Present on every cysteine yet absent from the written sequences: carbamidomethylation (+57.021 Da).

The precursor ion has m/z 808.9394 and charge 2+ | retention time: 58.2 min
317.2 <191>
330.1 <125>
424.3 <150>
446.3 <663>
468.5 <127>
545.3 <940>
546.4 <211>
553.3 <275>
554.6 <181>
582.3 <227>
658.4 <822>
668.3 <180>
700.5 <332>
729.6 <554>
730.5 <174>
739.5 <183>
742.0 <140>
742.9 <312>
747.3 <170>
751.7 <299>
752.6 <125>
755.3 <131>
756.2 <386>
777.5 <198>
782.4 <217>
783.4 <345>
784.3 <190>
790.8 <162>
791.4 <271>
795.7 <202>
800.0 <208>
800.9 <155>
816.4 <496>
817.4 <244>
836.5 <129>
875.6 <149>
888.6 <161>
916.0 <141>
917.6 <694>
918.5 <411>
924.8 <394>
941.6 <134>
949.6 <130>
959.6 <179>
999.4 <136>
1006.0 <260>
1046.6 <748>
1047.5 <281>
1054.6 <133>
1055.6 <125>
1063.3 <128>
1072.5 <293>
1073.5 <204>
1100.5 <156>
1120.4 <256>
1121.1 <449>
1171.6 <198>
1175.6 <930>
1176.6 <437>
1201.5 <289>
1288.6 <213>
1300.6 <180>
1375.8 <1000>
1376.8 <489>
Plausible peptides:
#1 LQSLEETSAIVEAAR (firm)
Monoisotopic mass: 1615.8417 Da; Explained intensity: 65%; Cleavages seen: 11 of 14; Stretches of unproven order: L1-Q2, A13-R15
Ion assignments:
317.2,y3
424.3,b4-18
446.3,y4
545.3,y5
546.4,y5 13C
553.3,b5-18
658.4,y6
700.5,b6
729.6,y7
730.5,y7 13C
783.4,b7-18
784.3,b7-18 13C
800.0,parent-18(2+)
816.4,y8
817.4,y8 13C
917.6,y9
918.5,y9 13C
941.6,b9-18
959.6,b9
1046.6,y10
1047.5,y10 13C
1054.6,b10-18
1072.5,b10
1073.5,b10 13C
1171.6,b11
1175.6,y11
1176.6,y11 13C
1288.6,y12
1300.6,b12
1375.8,y13
1376.8,y13 13C

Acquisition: Conditions of this sample: organism: Azotobacter chroococcum; strain: NCIMB 8003; material: cells. Protease: trypsin. Spectra were acquired by CID fragmentation; the instrument was Orbitrap Fusion. The fragment scans are low resolution (about ±0.5 m/z).